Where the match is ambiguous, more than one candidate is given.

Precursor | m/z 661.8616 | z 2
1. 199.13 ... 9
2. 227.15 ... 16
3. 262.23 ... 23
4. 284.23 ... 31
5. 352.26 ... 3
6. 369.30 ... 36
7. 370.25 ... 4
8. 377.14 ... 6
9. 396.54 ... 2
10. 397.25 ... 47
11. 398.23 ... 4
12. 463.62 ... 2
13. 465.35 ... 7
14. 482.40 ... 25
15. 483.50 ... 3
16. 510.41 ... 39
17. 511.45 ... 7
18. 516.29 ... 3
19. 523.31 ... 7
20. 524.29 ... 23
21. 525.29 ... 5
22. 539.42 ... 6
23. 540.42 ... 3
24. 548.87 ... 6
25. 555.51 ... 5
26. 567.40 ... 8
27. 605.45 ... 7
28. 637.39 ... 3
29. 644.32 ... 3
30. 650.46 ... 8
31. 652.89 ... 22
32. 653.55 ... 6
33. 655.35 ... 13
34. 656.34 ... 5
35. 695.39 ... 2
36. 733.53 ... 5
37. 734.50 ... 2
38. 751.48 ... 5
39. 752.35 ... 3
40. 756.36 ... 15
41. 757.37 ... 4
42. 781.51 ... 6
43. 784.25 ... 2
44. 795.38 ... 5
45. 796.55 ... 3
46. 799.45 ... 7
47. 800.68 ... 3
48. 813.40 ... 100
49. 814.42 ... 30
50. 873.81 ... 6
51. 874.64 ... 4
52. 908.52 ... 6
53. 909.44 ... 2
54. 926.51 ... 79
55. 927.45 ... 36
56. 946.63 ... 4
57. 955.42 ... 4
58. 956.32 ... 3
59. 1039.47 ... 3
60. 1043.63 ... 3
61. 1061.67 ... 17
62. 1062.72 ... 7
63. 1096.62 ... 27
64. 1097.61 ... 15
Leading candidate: ILGILGTMFDSR
Confidence: 99%
Modified residues: none | Theoretical neutral mass: 1321.7064 Da | Mass error: +1.7 ppm | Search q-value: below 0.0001
Assignments:
- a(2)+, 199.13
- b(2)+, 227.15
- y(2)+, 262.23
- b(3)+, 284.23
- a(4)+, 369.30
- y(3)+, 377.14
- b(4)+, 397.25
- b(4)+ M+1, 398.23
- a(5)+, 482.40
- b(5)+, 510.41
- b(5)+ M+1, 511.45
- y(4)+, 524.29
- y(4)+ M+1, 525.29
- a(6)+, 539.42
- y(10)++, 548.87
- b(6)+, 567.40
- y(11)++, 605.45
- y(5)-H2O+, 637.39
- b(7)-H2O+, 650.46
- prec-H2O++, 652.89
- y(5)+, 655.35
- y(5)+ M+1, 656.34
- y(6)+, 756.36
- y(6)+ M+1, 757.37
- b(8)-H2O+, 781.51
- y(7)-H2O+, 795.38
- y(7)-H2O+ M+1, 796.55
- b(8)+, 799.45
- y(7)+, 813.40
- y(7)+ M+1, 814.42
- y(8)-H2O+, 908.52
- y(8)+, 926.51
- y(8)+ M+1, 927.45
- b(9)+, 946.63
- y(9)+, 1039.47
- b(10)-H2O+, 1043.63
- b(10)+, 1061.67
- b(10)+ M+1, 1062.72
- y(10)+, 1096.62
- y(10)+ M+1, 1097.61

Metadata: In terms of species, the sample is from Cutibacterium granulosum DSM 20700. Protein cleavage by trypsin. The instrument was Orbitrap Fusion Lumos, and the fragmentation method was CID. MS2 resolution: low (0.5 m/z tolerance).